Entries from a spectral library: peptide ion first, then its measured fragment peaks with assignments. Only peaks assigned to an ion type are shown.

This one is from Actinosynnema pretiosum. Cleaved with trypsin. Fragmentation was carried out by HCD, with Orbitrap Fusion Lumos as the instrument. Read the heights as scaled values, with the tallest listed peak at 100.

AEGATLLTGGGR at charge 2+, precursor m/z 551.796
102.055 Th / 17 <imm E>
158.092 Th / 14 <y1-NH3>
173.092 Th / 68 <a2>
175.119 Th / 16 <y1>
187.144 Th / 11 <int(TL-CO)>
201.087 Th / 55 <b2>
215.113 Th / 7 <y2-NH3>
215.139 Th / 17 <int(TL)>
230.113 Th / 20 <a3>
240.097 Th / 8 <b3-H2O>
258.108 Th / 59 <b3>
272.134 Th / 12 <y3-NH3>
329.153 Th / 18 <y4-NH3>
343.197 Th / 7 <int(GATL)>
346.182 Th / 35 <y4>
430.202 Th / 18 <y5-NH3>
447.230 Th / 80 <y5>
542.303 Th / 8 <y6-H2O>
560.314 Th / 100 <y6>
673.398 Th / 62 <y7>
774.446 Th / 71 <y8>
845.484 Th / 14 <y9>
884.495 Th / 13 <y10-H2O>
902.504 Th / 83 <y10>
ID confidence: very high